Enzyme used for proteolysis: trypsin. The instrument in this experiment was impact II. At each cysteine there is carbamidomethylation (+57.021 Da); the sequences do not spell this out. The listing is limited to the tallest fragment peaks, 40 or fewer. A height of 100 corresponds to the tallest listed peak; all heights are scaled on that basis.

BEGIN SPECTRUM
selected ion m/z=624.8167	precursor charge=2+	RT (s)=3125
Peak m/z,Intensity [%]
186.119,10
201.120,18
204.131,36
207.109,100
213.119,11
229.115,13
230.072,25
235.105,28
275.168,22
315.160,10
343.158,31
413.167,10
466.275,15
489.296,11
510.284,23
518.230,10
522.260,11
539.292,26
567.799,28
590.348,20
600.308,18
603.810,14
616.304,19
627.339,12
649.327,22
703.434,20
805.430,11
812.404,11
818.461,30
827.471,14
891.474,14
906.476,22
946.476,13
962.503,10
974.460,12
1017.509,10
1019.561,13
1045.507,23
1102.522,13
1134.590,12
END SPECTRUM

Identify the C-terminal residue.
Lysine, symbol K.

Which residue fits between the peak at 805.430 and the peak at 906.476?
The interval measures 101.046 and matches threonine (T), residue mass 101.048.

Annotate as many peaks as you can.
- 204.131: y2
- 235.105: int. YA
- 275.168: y3
- 315.160: a3
- 343.158: b3
- 510.284: y9++
- 567.799: y10++
- 600.308: b5
- 616.304: p-NH3++
- 649.327: y6
- 805.430: y7
- 906.476: y8
- 946.476: a8
- 974.460: b8
- 1017.509: a9
- 1019.561: y9
- 1045.507: b9
- 1102.522: b10
- 1134.590: y10

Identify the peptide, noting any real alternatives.
NDLTRPNYAGK - 99%

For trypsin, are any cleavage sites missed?
Missed sites: 0.